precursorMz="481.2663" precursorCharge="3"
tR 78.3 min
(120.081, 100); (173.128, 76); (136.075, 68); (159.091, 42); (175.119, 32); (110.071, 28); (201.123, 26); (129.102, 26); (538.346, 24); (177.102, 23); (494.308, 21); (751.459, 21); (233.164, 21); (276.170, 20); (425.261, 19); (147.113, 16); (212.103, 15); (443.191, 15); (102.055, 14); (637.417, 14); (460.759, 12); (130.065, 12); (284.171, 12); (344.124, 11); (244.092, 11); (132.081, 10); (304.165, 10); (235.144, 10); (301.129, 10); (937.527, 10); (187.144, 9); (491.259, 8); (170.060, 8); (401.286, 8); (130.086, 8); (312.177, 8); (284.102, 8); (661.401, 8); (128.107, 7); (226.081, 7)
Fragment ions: 147.113 [y1 +K], 284.171 [y2 +H], 494.308 [y4 +PL], 312.177 [y5^2+ +E], 491.259 [y8^2+ +PNF], 201.123 [b2 +SL], 129.102 [y1-18], 130.086 [y1-17], 173.128 [a2], 102.055 [immonium E], 110.071 [immonium H], 120.081 [immonium F]
Sequences that fit: {"SLIFPNFEPLHK": "confident, 99%"}
Chemical formula: C70H104N16O17
Calculated mass: 1440.7765 Da
Cleavages seen: 6 of 11
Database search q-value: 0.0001
From protein: FERM, ARHGEF and pleckstrin domain-containing protein 1 (FARP1, Q9Y4F1)
Observed mass: 1440.777 Da

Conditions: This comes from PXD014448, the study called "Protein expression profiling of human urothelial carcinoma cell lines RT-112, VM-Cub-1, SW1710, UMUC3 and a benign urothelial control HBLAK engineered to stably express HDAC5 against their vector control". Sample organism: Homo sapiens. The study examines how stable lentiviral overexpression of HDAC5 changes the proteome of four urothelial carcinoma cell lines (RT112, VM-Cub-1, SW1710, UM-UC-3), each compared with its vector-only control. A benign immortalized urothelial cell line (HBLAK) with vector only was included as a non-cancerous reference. Sample details: strain: VM-CUB-1; material: cultured cells; genotype: empty vector control; health: urothelial carcinoma; medium: DMEM GlutaMAX with 10% fetal calf serum. Protein digestion was performed with trypsin. Tandem mass spectra were obtained on Q Exactive by means of HCD fragmentation.